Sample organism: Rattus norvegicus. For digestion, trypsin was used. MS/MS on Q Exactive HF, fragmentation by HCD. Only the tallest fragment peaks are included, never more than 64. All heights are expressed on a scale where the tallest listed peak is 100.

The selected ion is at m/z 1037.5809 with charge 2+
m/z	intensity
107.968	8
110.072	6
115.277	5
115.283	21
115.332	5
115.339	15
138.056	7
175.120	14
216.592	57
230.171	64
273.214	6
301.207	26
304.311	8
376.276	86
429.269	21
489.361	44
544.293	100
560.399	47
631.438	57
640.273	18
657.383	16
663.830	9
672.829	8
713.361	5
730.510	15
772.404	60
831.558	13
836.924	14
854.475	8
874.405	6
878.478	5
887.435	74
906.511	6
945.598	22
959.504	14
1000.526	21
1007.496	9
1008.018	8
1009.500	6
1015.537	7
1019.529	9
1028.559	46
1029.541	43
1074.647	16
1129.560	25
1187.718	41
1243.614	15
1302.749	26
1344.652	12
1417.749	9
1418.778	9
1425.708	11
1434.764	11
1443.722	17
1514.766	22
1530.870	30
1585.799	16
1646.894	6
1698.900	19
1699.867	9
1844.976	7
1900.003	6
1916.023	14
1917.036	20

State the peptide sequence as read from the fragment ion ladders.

The 2+ precursor ion, m/z 1037.5809, has neutral mass 2073.147 Da.

Stepping through the y ions from the C-terminus, beginning from water plus a proton (19.018):
y1 376.276: +357.258 = K(+229.16)
y2 489.361: +113.085 = L/I
y3 560.399: +71.038 = A
y4 631.438: +71.039 = A
y5 730.510: +99.072 = V
y6 831.558: +101.048 = T
y7 945.598: +114.040 = N
y8 1074.647: +129.049 = E
y9 1187.718: +113.071 = L/I
y10 1302.749: +115.031 = D
y12 1530.870: +228.121 = possibly D + L/I, or E + V
Gap between the last y ion and the whole peptide (MH+): 543.28 = possibly Q + W, after taking off the terminal +229.16

From the N-terminus, the b series, with one proton (1.007) as its origin:
b1 301.207: +300.200 = A with the terminal +229.16
b2 429.269: +128.062 = Q
b3 544.293: +115.024 = D
b4 657.383: +113.090 = L/I
b5 772.404: +115.021 = D
b6 887.435: +115.031 = D
b7 1000.526: +113.091 = L/I
b8 1129.560: +129.034 = E
b9 1243.614: +114.054 = N
b10 1344.652: +101.038 = T
b11 1443.722: +99.070 = V
b12 1514.766: +71.044 = A
b13 1585.799: +71.033 = A
b14 1698.900: +113.101 = L/I
MH+ minus water minus the last b ion: 357.24 = K(+229.16)

Matched to (+229.16)-AQDLDDLENTVAALK(+229.16), 2073.136 Da calc. The ladders do not distinguish L from I.

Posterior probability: 99%
Peak assignments: 230.171 (cleaved tag) | 273.214 (a1) | 301.207 (b1) | 376.276 (y1) | 429.269 (b2) | 489.361 (y2) | 544.293 (b3) | 560.399 (y3) | 631.438 (y4) | 657.383 (b4) | 730.510 (y5) | 772.404 (b5) | 831.558 (y6) | 878.478 (y14-H2O^2+) | 887.435 (b6) | 945.598 (y7) | 1000.526 (b7) | 1028.559 (precursor-H2O^2+) | 1074.647 (y8) | 1129.560 (b8) | 1187.718 (y9) | 1243.614 (b9) | 1302.749 (y10) | 1344.652 (b10) | 1425.708 (b11-H2O) | 1443.722 (b11) | 1514.766 (b12) | 1530.870 (y12) | 1585.799 (b13) | 1698.900 (b14)